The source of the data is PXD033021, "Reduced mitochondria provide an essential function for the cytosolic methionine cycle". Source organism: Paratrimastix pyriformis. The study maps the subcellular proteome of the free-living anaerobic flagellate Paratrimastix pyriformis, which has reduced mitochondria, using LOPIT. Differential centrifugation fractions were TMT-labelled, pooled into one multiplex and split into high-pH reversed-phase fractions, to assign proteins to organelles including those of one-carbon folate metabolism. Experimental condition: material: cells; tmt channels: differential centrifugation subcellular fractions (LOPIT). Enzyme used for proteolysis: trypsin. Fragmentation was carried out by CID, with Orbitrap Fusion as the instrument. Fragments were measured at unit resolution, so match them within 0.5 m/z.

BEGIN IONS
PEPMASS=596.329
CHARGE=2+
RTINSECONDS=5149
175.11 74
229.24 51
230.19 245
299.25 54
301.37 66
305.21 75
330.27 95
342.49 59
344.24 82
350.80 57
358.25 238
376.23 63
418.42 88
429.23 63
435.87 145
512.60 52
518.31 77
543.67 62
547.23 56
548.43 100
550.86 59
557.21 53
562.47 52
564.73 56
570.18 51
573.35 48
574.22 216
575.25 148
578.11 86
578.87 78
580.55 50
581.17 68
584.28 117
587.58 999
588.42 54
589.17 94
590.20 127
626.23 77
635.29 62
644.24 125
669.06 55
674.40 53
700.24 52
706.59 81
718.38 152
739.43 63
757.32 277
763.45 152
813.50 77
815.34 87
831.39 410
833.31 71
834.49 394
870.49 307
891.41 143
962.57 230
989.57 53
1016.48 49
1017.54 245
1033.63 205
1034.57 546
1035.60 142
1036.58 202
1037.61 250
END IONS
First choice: (tmt)-AGC(cam)VTLWR
Match probability: 99%
Lower-ranked matches: none found
Intensity explained: 35% | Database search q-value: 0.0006 | From protein: DmX protein 2 (PAPYR_9463, A0ABQ8UBZ1) | Location: 3710-3717 | Protein's organism: Paratrimastix pyriformis | Observed mass: 1190.643 Da | Order taken from the database: V4-T5
Peak assignments: 175.11 y1, 330.27 a2, 344.24 y2-17, 358.25 b2, 518.31 b3, 587.58 precursor-18^2, 674.40 y5, 718.38 b5, 813.50 b6-18, 831.39 b6, 834.49 y6, 891.41 y7, 989.57 a7, 1017.54 b7